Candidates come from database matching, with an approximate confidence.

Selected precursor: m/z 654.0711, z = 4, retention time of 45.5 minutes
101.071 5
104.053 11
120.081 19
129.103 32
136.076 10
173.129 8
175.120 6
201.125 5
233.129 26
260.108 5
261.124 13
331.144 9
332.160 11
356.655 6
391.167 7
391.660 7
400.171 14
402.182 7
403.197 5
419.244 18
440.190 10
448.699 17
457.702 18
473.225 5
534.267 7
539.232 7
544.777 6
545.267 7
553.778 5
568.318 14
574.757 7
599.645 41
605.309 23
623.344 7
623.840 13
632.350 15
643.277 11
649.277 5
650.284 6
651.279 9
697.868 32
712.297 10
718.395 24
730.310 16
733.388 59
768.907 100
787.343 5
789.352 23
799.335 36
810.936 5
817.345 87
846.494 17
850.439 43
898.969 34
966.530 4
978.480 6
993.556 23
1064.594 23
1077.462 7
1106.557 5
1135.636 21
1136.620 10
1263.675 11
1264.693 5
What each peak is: 101.071 imm(Q), 104.053 imm(M), 120.081 imm(F), 136.076 imm(Y), 175.120 y(1), 233.129 PY-CO internal, 260.108 MQ internal, 261.124 PY internal, 331.144 AMQ internal, 332.160 PYA internal, 356.655 b(6)-H2O++, 400.171 b(7)-H2O++, 402.182 AAMQ internal, 403.197 PYAA internal, 419.244 y(3), 448.699 b(8)-H2O++, 457.702 b(8)++, 534.267 y(4), 539.232 b(9)++, 568.318 y(10)++, 574.757 b(10)++, 599.645 y(16)+++, 605.309 y(5), 623.344 y(11)-H2O++, 623.840 y(11)-NH3++, 632.350 y(11)++, 643.277 b(5), 697.868 y(12)++, 712.297 b(6)-H2O, 718.395 y(6), 730.310 b(6), 733.388 y(13)++, 768.907 y(14)++, 789.352 a(7), 799.335 b(7)-H2O, 817.345 b(7), 846.494 y(7), 850.439 y(15)++, 898.969 y(16)++, 993.556 y(8), 1064.594 y(9), 1077.462 b(9), 1135.636 y(10), 1263.675 y(11)
Suggested sequence: NQRDESSPYAAMQAAFKIADLMR (prob. 0.99)
Mods: none | Precursor mass error: +3.0 ppm | Matched intensity: 86% | Cleavages seen: 17 of 22 | Source protein: Small ribosomal subunit protein uS11 (rps11, Q6LXM9) | Observed mass: 2612.255 Da | Order not fixed by the main ion series: N1-E5, L21-M22

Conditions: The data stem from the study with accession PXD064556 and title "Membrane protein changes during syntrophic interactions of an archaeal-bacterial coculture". Species in the dataset: Nitratidesulfovibrio vulgaris str. Hildenborough and Methanococcus maripaludis S2. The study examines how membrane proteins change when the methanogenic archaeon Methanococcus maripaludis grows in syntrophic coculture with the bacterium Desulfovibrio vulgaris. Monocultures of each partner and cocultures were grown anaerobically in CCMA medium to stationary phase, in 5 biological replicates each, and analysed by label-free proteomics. The sample: treatment: monoculture; material: whole cells; medium: CCMA medium, anaerobic, 37 °C; time: stationary phase. Cleaved with trypsin. Acquired on Orbitrap Exploris 480 with HCD.